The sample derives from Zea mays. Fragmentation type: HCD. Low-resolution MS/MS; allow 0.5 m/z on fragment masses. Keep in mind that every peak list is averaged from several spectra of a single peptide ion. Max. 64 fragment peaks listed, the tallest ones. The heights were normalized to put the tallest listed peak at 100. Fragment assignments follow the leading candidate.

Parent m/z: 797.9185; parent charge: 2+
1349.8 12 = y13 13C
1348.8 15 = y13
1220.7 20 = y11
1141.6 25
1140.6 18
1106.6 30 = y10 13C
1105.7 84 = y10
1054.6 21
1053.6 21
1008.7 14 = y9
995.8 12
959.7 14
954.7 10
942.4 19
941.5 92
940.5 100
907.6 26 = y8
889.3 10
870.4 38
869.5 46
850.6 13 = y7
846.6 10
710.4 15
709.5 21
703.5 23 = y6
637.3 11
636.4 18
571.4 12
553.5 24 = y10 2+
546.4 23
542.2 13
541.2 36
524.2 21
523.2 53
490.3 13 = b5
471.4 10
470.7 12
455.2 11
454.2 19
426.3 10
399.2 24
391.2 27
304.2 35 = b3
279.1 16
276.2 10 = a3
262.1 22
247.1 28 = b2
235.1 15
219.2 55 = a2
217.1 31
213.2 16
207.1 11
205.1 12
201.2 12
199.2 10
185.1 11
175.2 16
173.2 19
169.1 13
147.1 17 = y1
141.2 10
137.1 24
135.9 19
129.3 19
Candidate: VFGADPTGFGC[Carbamidomethyl]LLIK
Estimated probability: 0.99
PTMs: carbamidomethylation on C11; Chemical formula: C74H115N17O20S; Calculated monoisotopic mass: 1593.8225 Da; Share of listed intensity explained: 28%; Backbone bonds with an ion: 9 of 14